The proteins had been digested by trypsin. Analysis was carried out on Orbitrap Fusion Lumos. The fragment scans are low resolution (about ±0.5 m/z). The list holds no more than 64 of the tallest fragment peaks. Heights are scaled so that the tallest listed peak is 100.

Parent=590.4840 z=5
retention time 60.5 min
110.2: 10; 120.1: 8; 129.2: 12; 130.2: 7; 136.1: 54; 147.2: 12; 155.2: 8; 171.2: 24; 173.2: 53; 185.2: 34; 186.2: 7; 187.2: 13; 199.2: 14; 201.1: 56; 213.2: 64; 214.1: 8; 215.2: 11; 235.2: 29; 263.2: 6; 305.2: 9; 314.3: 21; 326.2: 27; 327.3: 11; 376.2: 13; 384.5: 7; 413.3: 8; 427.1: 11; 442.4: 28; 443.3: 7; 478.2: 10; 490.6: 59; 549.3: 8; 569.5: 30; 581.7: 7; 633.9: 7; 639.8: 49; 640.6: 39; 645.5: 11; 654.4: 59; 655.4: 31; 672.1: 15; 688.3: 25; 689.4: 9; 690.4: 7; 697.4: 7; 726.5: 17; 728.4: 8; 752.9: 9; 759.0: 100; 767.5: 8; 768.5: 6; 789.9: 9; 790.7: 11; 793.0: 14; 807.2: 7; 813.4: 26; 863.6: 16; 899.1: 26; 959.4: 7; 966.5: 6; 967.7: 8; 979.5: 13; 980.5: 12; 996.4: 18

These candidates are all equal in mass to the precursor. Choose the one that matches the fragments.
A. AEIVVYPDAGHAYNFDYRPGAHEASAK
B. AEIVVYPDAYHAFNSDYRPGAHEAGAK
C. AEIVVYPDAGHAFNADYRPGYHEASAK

Option C, AEIVVYPDAGHAFNADYRPGYHEASAK. b and y ions matched to peaks: 17 for A, 11 for B and 21 for C.

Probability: 99%
Peak identities: immonium H 110.2 | immonium F 120.1 | immonium Y 136.1 | y1 147.2 | a2 173.2 | b2 201.1 | y3 305.2 | b3 314.3 | y4 376.2 | b4 413.3 | y11^2+ 639.8 | y17^3+ 645.5 | y12^2+ 697.4 | y20^3+ 726.5 | y21^3+ 759.0 | y14^2+ 789.9 | y22^3+ 813.4 | y15^2+ 863.6 | y16^2+ 899.1 | y9 959.4 | y17^2+ 967.7 | y18^2+ 996.4